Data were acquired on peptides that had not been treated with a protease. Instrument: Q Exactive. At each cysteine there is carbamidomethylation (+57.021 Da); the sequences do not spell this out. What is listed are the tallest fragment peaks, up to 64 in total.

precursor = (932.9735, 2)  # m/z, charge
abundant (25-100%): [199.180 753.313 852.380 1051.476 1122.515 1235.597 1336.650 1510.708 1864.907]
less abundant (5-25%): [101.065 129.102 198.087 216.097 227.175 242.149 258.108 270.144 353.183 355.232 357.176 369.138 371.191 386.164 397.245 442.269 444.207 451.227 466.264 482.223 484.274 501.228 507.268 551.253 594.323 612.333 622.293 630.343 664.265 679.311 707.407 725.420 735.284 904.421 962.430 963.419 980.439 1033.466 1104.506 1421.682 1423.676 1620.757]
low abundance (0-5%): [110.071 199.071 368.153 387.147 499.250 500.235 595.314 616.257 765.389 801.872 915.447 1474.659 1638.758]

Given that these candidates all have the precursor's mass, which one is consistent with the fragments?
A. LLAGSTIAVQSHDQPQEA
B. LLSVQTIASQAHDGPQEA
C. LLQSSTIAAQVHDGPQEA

C, which is LLQSSTIAAQVHDGPQEA.

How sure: almost certain
Annotated peaks:
1122.515 → y11
1051.476 → y10
753.313 → y7
1235.597 → y12
199.180 → a2
852.380 → y8
1336.650 → y13
1510.708 → y15
227.175 → b2
980.439 → y9
1033.466 → y10-H2O
355.232 → b3
1423.676 → y14
216.097 → internal-QS
1620.757 → y16-H2O
612.333 → b6-H2O
962.430 → y9-H2O
242.149 → internal-LQ
963.419 → y9-NH3
442.269 → b4
198.087 → internal-QS-H2O
444.207 → y4
1104.506 → y11-H2O
630.343 → b6
501.228 → y5
725.420 → b7-H2O
258.108 → internal-QE
1638.758 → y16
616.257 → y6
110.071 → immonium H